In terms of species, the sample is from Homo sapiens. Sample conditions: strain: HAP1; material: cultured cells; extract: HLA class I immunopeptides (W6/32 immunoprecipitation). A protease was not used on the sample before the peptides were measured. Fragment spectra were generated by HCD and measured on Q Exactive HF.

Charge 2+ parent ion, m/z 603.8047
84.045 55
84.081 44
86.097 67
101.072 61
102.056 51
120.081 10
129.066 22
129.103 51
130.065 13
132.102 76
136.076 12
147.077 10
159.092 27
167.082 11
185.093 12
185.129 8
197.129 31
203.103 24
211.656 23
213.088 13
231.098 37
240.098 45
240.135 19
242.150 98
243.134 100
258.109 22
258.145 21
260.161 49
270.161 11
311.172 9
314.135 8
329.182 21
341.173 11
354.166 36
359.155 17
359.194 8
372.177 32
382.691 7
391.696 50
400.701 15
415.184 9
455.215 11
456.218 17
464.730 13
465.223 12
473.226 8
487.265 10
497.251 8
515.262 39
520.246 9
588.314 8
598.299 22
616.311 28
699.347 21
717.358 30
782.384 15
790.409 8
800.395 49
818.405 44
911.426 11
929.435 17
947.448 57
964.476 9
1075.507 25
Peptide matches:
1. KEAWTTTEQL: almost certain
Elemental formula: C53H83N13O19
Calculated monoisotopic mass: 1205.5928 Da
Mass error: +1.7 ppm
Intensity explained: 76%
Cleavages seen: 8 of 9
From protein: Phosphatidylinositol 4-phosphate 3-kinase C2 domain-containing subunit alpha (PIK3C2A, O00443)
Protein positions: 677-686
Taxon: Homo sapiens
Order not fixed by the main ion series: K1-E2
Peak assignments:
243.134,y(2)-17
242.150,y(2)-18
132.102,y(1)
86.097,immonium L/I
101.072,immonium Q
947.448,b(8)
84.045,immonium E-18
102.056,immonium E
260.161,y(2)
800.395,b(7)-18
240.098,internal EQ-18
84.081,immonium K-17
818.405,b(7)
515.262,b(4)
231.098,internal TE
372.177,y(3)-17
717.358,b(6)
616.311,b(5)
159.092,immonium W
1075.507,b(9)
203.103,internal TT
598.299,b(5)-18
258.109,internal EQ
329.182,b(3)
258.145,b(2)
699.347,b(6)-18
240.135,b(2)-18
359.155,internal TEQ
929.435,b(8)-18
400.701,b(7)-18^2
213.088,internal TE-18
465.223,b(8)-18^2
185.093,internal TT-18
487.265,a(4)
311.172,b(3)-18
790.409,a(7)
588.314,a(5)
473.226,y(4)-17
497.251,b(4)-18